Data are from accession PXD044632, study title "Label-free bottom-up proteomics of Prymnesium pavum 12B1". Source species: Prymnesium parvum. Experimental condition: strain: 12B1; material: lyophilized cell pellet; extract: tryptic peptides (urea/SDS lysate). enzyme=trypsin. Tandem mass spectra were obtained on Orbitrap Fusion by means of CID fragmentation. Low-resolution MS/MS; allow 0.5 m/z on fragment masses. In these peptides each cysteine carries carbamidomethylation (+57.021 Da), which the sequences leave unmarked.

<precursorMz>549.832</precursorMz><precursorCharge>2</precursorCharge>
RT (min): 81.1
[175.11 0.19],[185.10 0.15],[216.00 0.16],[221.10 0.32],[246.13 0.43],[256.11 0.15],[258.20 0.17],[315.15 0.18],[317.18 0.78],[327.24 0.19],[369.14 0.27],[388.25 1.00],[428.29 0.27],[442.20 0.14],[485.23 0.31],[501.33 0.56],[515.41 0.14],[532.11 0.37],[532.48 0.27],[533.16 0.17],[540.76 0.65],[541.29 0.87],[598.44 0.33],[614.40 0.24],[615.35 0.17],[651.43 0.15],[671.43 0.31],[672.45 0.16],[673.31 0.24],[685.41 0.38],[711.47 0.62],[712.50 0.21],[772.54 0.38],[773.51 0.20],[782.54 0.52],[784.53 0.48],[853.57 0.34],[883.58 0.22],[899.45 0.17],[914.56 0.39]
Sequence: LAAASALLAAAR (confident)
Elemental formula: C48H87N15O14 | Theoretical neutral mass: 1097.6557 Da | Backbone bonds with an ion: 10 of 11 | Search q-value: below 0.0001 | Source protein: GST N-terminal domain-containing protein (AB1Y20_002711, A0AB34J9U6) | Protein positions: 7-18 | Measured neutral mass: 1097.649 Da | Stretches of unproven order: L1-A2
Peak assignments: y1 +R (175.11), y2 +A (246.13), y3 +A (317.18), y4 +A (388.25), y5 +L (501.33), y6 +L (614.40), y7 +A (685.41), y8 +S (772.54), y10 +AA (914.56), b2 +LA (185.10), b3 +A (256.11), b4 +A (327.24), b6 +SA (485.23), b7 +L (598.44), b8 +L (711.47), b9 +A (782.54), b10 +A (853.57), precursor-H2O++ (540.76), b8 isotope (712.50), y8 isotope (773.51)